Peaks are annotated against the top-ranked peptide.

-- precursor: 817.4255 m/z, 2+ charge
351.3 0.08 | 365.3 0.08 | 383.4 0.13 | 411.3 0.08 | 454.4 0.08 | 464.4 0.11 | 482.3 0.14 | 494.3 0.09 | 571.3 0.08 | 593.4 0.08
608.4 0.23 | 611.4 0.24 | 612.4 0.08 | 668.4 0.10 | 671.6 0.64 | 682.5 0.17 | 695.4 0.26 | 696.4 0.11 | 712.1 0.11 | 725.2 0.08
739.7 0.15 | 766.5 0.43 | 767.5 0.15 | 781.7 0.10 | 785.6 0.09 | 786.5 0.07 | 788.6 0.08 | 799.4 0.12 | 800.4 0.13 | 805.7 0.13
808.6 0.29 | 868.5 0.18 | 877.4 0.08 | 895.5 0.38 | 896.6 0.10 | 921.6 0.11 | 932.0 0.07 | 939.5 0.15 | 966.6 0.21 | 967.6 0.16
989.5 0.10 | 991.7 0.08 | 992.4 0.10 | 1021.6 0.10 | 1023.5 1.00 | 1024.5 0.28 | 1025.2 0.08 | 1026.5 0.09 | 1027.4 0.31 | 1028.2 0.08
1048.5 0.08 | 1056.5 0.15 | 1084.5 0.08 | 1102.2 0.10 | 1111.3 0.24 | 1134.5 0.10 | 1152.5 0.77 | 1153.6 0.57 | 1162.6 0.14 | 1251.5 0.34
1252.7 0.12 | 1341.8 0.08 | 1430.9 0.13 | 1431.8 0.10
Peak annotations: 1023.5 is y11; 1152.5 is y12; 1153.6 is y12 isotope; 766.5 is y8; 895.5 is y9; 1251.5 is y13; 808.6 is parent-H2O++; 1024.5 is y11 isotope; 695.4 is y7; 611.4 is b6; 608.4 is y6; 966.6 is y10; 868.5 is b9; 967.6 is y10 isotope; 767.5 is y8 isotope; 939.5 is b10; 482.3 is b5; 383.4 is b4; 1430.9 is b15; 1252.7 is y13 isotope; 464.4 is y4 or b5-H2O; 696.4 is y7 isotope; 921.6 is b10-H2O; 1431.8 is b15 isotope; 668.4 is b7; 896.6 is y9 isotope; 1026.5 is b11; 612.4 is b6 isotope; 351.3 is y3; 454.4 is a5; 365.3 is b4-H2O; 593.4 is b6-H2O
Suggested sequence: APTLVEGAEASGSLFGK
Chance of being right: 99%
Modified residues: none | Chemical formula: C72H116N18O25 | Mass error: +0.3 ppm | Matched intensity: 64% | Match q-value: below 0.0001 | Residues whose order the peaks leave open: A1-L4, G12-L14, G16-K17

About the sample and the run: Organisms in this study: Bathymodiolus thermophilus and Bathymodiolus azoricus. The sample: material: gill tissue. Proteolysis was carried out with trypsin. Fragments were measured at unit resolution, so match them within 0.5 m/z.